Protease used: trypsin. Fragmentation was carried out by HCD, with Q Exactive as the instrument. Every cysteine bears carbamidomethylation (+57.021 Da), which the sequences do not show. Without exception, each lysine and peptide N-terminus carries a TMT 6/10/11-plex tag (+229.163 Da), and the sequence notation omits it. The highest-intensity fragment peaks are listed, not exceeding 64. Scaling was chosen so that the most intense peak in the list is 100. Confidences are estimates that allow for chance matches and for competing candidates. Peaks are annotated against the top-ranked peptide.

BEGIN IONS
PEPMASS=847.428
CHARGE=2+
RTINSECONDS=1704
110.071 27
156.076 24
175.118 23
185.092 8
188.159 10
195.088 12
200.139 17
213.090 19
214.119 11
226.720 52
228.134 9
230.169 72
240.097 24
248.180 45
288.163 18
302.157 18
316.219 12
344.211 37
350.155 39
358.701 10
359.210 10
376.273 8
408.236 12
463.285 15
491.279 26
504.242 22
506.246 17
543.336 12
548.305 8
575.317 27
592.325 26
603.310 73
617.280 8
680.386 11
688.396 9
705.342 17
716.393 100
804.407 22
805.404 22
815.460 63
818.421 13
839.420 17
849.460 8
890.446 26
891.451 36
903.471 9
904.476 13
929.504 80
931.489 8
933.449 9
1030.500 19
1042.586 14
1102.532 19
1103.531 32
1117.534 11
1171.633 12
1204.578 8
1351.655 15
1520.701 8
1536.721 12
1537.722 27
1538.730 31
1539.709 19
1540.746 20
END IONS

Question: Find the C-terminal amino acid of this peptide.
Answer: R (arginine).

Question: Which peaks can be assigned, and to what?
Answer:
175.118: y1+
890.446: y8+
1102.532: y10+
344.211: b1+
491.279: b2+
592.325: b3+
804.407: b5+
903.471: b6+
316.219: a1+
463.285: a2+
230.169: cleaved tag
805.404: b5+ iso1

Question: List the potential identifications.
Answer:
  NFTPDVLNNMSGR (confidence 99%)

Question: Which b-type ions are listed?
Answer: b1, b2, b3, b5 and b6.